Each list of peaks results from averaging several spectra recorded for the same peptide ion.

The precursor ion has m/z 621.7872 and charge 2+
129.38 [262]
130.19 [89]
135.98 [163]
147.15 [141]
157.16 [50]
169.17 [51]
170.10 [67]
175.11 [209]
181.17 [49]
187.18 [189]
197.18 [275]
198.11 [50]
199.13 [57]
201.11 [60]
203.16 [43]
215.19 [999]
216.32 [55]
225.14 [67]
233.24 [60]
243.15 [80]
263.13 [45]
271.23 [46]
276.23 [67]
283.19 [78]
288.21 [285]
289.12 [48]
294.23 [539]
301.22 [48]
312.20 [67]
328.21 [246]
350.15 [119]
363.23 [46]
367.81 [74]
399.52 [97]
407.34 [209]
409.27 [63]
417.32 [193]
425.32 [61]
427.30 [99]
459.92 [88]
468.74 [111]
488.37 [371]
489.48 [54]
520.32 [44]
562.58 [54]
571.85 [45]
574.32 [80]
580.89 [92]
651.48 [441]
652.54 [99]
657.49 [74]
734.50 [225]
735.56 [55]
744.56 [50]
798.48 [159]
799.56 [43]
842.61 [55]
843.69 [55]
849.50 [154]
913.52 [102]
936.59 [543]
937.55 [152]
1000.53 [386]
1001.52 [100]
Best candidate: EISDM(ox)YAELR
Probability: 0.99
Runners-up: none
Chemical formula: C52H83N13O20S | Calculated mass: 1241.5598 Da | Share of listed intensity explained: 43% | Backbone bonds with an ion: 8 of 9 | Order not fixed by the main ion series: E1-I2
Ion assignments:
129.38 [262] = n/a
130.19 [89] = n/a
135.98 [163] = n/a
147.15 [141] = n/a
157.16 [50] = y1-H2O
169.17 [51] = n/a
170.10 [67] = n/a
175.11 [209] = y1
181.17 [49] = n/a
187.18 [189] = n/a
197.18 [275] = n/a
198.11 [50] = n/a
199.13 [57] = n/a
201.11 [60] = n/a
203.16 [43] = n/a
215.19 [999] = a2
216.32 [55] = n/a
225.14 [67] = b2-H2O
233.24 [60] = n/a
243.15 [80] = b2
263.13 [45] = n/a
271.23 [46] = y2-NH3
276.23 [67] = n/a
283.19 [78] = n/a
288.21 [285] = y2
289.12 [48] = n/a
294.23 [539] = n/a
301.22 [48] = n/a
312.20 [67] = b3-H2O
328.21 [246] = n/a
350.15 [119] = n/a
363.23 [46] = n/a
367.81 [74] = n/a
399.52 [97] = n/a
407.34 [209] = n/a
409.27 [63] = n/a
417.32 [193] = y3
425.32 [61] = n/a
427.30 [99] = b4-H2O
459.92 [88] = n/a
468.74 [111] = n/a
488.37 [371] = y4
489.48 [54] = y4+i
520.32 [44] = n/a
562.58 [54] = n/a
571.85 [45] = n/a
574.32 [80] = b5-H2O
580.89 [92] = n/a
651.48 [441] = y5
652.54 [99] = y5+i
657.49 [74] = n/a
734.50 [225] = n/a
735.56 [55] = n/a
744.56 [50] = n/a
798.48 [159] = y6
799.56 [43] = y6+i
842.61 [55] = n/a
843.69 [55] = n/a
849.50 [154] = n/a
913.52 [102] = y7
936.59 [543] = n/a
937.55 [152] = n/a
1000.53 [386] = y8
1001.52 [100] = y8+i

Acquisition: Source species: Zea mays. Peptide fragmentation: HCD. Fragment masses are of low resolution, good to about 0.5 m/z.